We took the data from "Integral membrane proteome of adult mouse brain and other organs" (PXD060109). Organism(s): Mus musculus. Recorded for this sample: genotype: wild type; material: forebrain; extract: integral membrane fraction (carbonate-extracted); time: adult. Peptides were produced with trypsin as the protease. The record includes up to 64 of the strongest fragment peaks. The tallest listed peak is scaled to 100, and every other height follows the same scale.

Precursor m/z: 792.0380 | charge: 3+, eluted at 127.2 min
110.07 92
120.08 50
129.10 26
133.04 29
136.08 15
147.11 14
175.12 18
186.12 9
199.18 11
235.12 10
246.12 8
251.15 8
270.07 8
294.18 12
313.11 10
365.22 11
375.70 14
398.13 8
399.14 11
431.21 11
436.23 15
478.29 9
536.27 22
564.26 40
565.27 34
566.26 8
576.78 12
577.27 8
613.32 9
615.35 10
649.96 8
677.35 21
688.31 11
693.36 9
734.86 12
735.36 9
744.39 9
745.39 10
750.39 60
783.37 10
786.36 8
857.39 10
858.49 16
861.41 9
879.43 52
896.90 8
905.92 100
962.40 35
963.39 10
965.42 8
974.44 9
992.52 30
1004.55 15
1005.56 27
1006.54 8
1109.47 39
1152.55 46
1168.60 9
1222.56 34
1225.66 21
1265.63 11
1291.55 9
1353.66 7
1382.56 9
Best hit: C[Pyro-carbamidomethyl]GIIHPGEDFLC[Carbamidomethyl]LEGKEFNR
Assignment confidence: leaning
Competing matches: none
Ions assigned: {"110.07": "imm. H", "120.08": "imm. F", "133.04": "imm. C(cam)", "175.12": "y1", "186.12": "GK internal", "251.15": "IH internal", "375.70": "y6^2", "431.21": "y7-18^2", "436.23": "y3", "536.27": "a5", "564.26": "b5", "565.27": "y4", "576.78": "y9^2", "750.39": "y6", "786.36": "precursor-17^3", "857.39": "y14^2", "879.43": "y7", "896.90": "b16-17^2", "905.92": "y15^2", "962.40": "b9", "992.52": "y8", "1109.47": "b10", "1152.55": "y9", "1222.56": "b11", "1265.63": "y10"}